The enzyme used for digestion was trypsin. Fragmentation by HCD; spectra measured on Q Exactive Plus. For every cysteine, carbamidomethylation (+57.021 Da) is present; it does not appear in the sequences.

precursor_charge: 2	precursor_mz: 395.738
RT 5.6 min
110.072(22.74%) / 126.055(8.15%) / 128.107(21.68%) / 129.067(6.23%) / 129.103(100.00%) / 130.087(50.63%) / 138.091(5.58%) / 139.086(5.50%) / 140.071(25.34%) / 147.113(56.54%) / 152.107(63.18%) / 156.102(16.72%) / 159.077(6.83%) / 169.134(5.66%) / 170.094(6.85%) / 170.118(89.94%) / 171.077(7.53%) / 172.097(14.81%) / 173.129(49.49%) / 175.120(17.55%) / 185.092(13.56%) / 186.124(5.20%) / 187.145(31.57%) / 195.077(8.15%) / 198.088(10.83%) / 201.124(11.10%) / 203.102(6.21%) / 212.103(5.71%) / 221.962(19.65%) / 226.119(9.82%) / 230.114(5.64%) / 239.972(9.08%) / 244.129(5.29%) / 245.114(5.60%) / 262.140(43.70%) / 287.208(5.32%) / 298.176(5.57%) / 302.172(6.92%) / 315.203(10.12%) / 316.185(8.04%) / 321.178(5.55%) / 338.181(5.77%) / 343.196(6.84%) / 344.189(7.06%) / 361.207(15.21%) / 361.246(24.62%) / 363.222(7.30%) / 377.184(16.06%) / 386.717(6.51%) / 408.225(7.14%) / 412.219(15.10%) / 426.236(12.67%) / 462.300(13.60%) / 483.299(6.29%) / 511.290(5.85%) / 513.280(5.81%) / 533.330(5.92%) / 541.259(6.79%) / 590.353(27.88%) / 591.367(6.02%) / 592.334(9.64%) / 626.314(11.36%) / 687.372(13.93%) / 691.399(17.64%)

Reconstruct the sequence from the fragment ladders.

The 2+ precursor ion, m/z 395.738, has neutral mass 789.461 Da.

y ladder as read from the C-terminus, with water plus a proton (19.018) as the base:
y1 147.113: +128.095 = K
y 361.246: +214.133 = a gap consistent with L/I + T
y 533.330: +172.084 = a gap consistent with A + T
y 590.353: +57.023 = G
y 691.399: +101.046 = T
Difference between MH+ and the last y ion: 99.07 = V

These steps get as far as VTG<172.084><214.133>K, leaving the gaps open.

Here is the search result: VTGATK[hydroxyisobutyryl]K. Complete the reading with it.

- AT: calculated 172.085, observed 172.084
- K[hydroxyisobutyryl]: calculated 214.132, observed 214.133
Total: 789.460 Da calculated, 789.461 Da from the precursor.

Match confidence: 90%
Assignments: y1-H2O (129.103), y1-NH3 (130.087), y1 (147.113), a2 (173.129), b2 (201.124), internal TGA-H2O (212.103), internal TGA (230.114), y2 (361.246), b5-H2O (412.219), y4 (533.330), y5 (590.353), y6 (691.399)